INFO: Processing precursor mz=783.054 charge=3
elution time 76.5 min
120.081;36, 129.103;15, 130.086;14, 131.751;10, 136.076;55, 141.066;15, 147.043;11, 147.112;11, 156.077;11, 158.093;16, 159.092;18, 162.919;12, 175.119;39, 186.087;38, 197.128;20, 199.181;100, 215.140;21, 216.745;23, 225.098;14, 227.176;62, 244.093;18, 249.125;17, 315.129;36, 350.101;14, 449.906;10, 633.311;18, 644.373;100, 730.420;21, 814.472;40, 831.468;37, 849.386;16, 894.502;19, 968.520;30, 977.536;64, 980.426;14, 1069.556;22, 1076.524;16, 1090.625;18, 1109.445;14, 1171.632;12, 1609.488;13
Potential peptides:
* ANELM(ox)AHSYSHLYGIPTTGLR [fairly high]
PTMs: oxidation on M5; Chemical formula: C103H159N29O32S; Intensity explained: 37%; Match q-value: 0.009; Protein: Nucleotide sugar epimerase (wbnF, B4F144); Protein positions: 158-178; Precursor neutral mass: 2346.140 Da; Residues whose order the peaks leave open: A1-N2, L4-H11, G14-I15, P16-L20
Peak labels:
* 175.119 = y1
* 644.373 = y6
* 814.472 = y8
* 977.536 = y9
* 1090.625 = y10
* 186.087 = b2
* 315.129 = b3
* 158.093 = a2
* 136.076 = Y immonium

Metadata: The study's record names Candida albicans and Proteus mirabilis HI4320. The protease here was trypsin. What were the spectra measured on? Q Exactive HF.